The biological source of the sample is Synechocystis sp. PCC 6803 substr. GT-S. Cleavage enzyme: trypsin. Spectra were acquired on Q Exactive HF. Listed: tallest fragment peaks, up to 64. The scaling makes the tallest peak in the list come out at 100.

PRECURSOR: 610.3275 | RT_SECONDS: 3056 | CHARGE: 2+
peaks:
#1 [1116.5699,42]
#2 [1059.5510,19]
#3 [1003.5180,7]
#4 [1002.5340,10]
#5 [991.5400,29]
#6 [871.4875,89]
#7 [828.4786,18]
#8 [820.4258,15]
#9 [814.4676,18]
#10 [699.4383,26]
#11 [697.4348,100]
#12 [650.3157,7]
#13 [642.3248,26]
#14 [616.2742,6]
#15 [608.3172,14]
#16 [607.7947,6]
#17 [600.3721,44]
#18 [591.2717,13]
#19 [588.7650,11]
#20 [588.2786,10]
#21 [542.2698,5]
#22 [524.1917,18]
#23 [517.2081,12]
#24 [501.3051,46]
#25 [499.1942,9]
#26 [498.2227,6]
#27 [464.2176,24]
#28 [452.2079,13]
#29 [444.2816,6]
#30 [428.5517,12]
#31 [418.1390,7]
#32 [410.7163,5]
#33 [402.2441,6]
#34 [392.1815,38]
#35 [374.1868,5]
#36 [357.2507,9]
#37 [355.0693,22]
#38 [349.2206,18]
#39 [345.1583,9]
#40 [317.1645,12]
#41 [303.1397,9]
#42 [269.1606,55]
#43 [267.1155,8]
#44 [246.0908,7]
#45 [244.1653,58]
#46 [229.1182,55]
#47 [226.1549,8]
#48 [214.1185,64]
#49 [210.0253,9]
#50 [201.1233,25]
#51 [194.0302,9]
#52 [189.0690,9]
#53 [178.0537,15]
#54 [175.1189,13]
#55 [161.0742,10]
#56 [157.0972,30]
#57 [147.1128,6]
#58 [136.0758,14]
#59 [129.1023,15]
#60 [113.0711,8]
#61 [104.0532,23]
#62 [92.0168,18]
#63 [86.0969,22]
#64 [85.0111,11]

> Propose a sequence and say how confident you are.
VEYMPVVINR
P(correct): 0.99

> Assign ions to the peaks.
imm L/I 86.0969, imm M 104.0532, imm Y 136.0758, y1 175.1189, a2 201.1233, b2 229.1182, y6²⁺ 349.2206, b3 392.1815, y3 402.2441, y6 697.4348, y7 828.4786, y8 991.5400

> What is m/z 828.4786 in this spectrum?
m/z 828.4786 is assigned as y7, that is, the last 7 residues (MPVVINR), charge 1+.

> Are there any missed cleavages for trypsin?
Missed sites: 0.